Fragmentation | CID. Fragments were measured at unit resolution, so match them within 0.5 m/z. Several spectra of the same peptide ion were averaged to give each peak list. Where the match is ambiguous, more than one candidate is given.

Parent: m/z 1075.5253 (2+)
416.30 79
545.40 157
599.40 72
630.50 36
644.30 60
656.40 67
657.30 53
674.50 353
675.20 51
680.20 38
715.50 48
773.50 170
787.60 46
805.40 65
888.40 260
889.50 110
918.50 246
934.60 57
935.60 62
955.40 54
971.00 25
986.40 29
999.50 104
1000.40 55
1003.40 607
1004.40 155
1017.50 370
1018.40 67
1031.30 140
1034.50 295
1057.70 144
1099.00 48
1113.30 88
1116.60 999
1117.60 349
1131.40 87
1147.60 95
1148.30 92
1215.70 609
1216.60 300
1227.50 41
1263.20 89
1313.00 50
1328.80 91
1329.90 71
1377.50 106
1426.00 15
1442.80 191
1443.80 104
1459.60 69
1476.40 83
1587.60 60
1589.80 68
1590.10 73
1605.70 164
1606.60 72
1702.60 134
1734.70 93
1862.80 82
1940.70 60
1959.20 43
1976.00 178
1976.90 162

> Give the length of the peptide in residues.
The peptide has 18 residues.

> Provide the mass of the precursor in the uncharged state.
Using (m/z − 1.00728) × 2, the mass is 2149.036 Da.

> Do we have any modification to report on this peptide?
Yes (oxidation on M6).

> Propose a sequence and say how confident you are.
GFDQLM[+15.9949]NLVLDDVEEQLR - firm, 99%

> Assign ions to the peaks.
y9 at 1116.60, y10 at 1215.70, y8 at 1003.40, b9-NH3 at 1017.50, y5 at 674.50, y9 isotope at 1117.60, y10 isotope at 1216.60, b9 at 1034.50, y7 at 888.40, b8-NH3 at 918.50, y12 at 1442.80, b17 at 1976.00, y6 at 773.50, b14 at 1605.70, b17 isotope at 1976.90, y4 at 545.40, y8 isotope at 1004.40, y14 at 1702.60, y7 isotope at 889.50, b12 at 1377.50, y12 isotope at 1443.80, b10 at 1147.60, b15 at 1734.70, y11 at 1328.80, b16 at 1862.80, y3 at 416.30, y10-H2O++ at 599.40, b14 isotope at 1606.60, y11 isotope at 1329.90, b13-NH3 at 1459.60, y13 at 1589.80, y5-H2O at 656.40, b9-NH3 isotope at 1018.40, b7-NH3 at 805.40, b8 at 935.60, b14-H2O at 1587.60, a6 at 680.20, y8-NH3 at 986.40, y12-NH3 at 1426.00